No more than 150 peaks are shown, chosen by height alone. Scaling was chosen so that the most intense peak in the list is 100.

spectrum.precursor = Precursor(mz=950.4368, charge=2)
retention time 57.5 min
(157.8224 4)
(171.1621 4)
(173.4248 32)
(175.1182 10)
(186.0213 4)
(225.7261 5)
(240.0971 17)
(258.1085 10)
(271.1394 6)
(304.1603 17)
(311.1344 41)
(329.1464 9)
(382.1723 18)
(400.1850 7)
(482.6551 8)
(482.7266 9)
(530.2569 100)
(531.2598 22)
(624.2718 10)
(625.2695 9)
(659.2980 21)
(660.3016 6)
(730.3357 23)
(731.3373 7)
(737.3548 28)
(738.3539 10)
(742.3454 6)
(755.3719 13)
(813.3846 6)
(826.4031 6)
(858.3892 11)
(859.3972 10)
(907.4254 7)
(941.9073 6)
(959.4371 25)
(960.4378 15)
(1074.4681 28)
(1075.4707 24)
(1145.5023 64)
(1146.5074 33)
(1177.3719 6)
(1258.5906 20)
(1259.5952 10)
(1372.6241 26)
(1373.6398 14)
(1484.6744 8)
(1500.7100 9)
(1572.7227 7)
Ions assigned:
m/z 175.1182: y1+
m/z 304.1603: y2+
m/z 530.2569: y4+
m/z 659.2980: y5+
m/z 730.3357: y6+
m/z 858.3892: y7+
m/z 959.4371: y8+
m/z 1074.4681: y9+
m/z 1145.5023: y10+
m/z 1258.5906: y11+
m/z 1372.6241: y12+
m/z 1500.7100: y13+
m/z 258.1085: b2+
m/z 329.1464: b3+
m/z 400.1850: b4+
m/z 755.3719: b7+
m/z 826.4031: b8+
m/z 742.3454: y13-NH3++
m/z 813.3846: y15-NH3++
m/z 240.0971: b2-H2O+
m/z 311.1344: b3-H2O+
m/z 382.1723: b4-H2O+
m/z 624.2718: b6-H2O+
m/z 737.3548: b7-H2O+
m/z 941.9073: precursor-NH3++
m/z 271.1394: int. QAA
m/z 531.2598: y4+ iso1
m/z 660.3016: y5+ iso1
m/z 731.3373: y6+ iso1
m/z 738.3539: b7-H2O+ iso1
m/z 859.3972: y7+ iso1
m/z 960.4378: y8+ iso1
m/z 1075.4707: y9+ iso1
m/z 1146.5074: y10+ iso1
m/z 1259.5952: y11+ iso1
Top candidate: EQAAQNLADTQAEPEER
Confidence: firm
Could also be: none
Modifications: none
Formula: C76H122N24O33
Precursor mass error: -0.8 ppm
Bond coverage: 14 of 16
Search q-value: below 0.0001
Precursor neutral mass: 1898.859 Da

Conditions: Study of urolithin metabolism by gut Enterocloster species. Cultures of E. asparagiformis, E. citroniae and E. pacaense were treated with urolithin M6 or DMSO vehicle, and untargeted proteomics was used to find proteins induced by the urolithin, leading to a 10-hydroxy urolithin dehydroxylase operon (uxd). Experimental condition: material: cell lysate; treatment: vehicle (DMSO); time: 4 h. The peptides result from digestion with trypsin. Instrument = Orbitrap Fusion.